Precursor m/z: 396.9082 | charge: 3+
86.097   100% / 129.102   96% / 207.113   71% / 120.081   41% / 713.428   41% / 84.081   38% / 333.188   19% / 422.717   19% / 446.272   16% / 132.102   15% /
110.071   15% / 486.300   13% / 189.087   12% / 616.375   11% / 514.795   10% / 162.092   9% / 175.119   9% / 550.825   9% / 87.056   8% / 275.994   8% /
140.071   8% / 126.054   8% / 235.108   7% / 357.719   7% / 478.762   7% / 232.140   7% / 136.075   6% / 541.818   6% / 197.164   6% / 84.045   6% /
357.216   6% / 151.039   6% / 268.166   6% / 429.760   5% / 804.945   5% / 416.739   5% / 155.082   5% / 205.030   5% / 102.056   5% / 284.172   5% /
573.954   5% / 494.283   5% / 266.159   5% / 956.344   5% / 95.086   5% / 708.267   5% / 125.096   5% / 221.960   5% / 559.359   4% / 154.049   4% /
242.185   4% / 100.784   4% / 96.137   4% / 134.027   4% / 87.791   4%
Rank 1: SFLKPGILTGR
Estimated confidence: almost certain, 99%
Next best: n/a
Chemical formula: C55H93N15O14; Monoisotopic mass: 1187.7026 Da; Error: +0.1 ppm; Protein match: Antiviral innate immune response receptor RIG-I (RIGI, O95786); Order not shown by the fragments: S1-F2, L3-K4
Matched peaks: y1+ 175.12; y2+ 232.14; y3+ 333.19; y4+ 446.27; y5+ 559.36; y6+ 616.38; y7+ 713.43; y7++ 357.22; b2+ 235.11; a2+ 207.11; int(PG) 155.08; int(LK) 242.19; int(PGI) 268.17; imm(K-NH3) 84.08; imm(L/I) 86.10; imm(F) 120.08

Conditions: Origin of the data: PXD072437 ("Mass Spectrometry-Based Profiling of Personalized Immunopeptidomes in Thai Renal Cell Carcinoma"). Sample origin: Homo sapiens. The sample: material: kidney tumour tissue; clinical group: renal cell carcinoma; extract: HLA class I immunopeptides (W6/32 immunoprecipitation); fraction: 4. Which protease was used? None; the peptides were measured undigested. Instrument: Q Exactive HF.